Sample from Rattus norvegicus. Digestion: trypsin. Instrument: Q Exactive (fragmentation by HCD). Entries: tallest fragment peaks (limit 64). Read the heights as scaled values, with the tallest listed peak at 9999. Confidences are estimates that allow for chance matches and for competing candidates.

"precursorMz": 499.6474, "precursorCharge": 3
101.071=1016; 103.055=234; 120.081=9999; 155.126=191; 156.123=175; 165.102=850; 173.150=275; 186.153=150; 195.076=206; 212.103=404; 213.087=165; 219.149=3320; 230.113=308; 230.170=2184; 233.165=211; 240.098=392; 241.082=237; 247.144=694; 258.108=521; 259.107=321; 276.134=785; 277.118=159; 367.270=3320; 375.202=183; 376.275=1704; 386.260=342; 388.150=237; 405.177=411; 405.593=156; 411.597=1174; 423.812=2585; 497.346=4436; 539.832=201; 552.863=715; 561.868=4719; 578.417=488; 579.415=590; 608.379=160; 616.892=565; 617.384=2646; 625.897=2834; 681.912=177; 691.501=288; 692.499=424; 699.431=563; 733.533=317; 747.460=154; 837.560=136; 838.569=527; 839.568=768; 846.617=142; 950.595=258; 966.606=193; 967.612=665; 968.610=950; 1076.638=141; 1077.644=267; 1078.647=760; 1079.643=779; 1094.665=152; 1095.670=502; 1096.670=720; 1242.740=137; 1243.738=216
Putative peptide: VFQEFIK[+229.1629]K[+229.1629] [99%]
Calculated monoisotopic mass: 1495.9168 Da
Intensity explained: 76%
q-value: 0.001
Residues the ladder does not order: none
Peak annotations: {"101.07": "Q immonium", "120.08": "F immonium", "219.15": "a2", "230.11": "internal-QE-CO", "230.17": "whole tag", "240.10": "internal-QE-H2O", "247.14": "b2", "258.11": "internal-QE", "259.11": "internal-EF-H2O", "276.13": "internal-FQ", "277.12": "internal-EF", "367.27": "y2++", "375.20": "b3", "376.28": "y1", "405.18": "internal-FQE", "423.81": "y3++", "497.35": "y4++", "552.86": "y5-H2O++", "561.87": "y5++", "616.89": "y6-H2O++", "617.38": "y6-NH3++", "625.90": "y6++", "699.43": "y7++", "733.53": "y2", "747.46": "internal-EFIK[+229.1629]", "846.62": "y3"}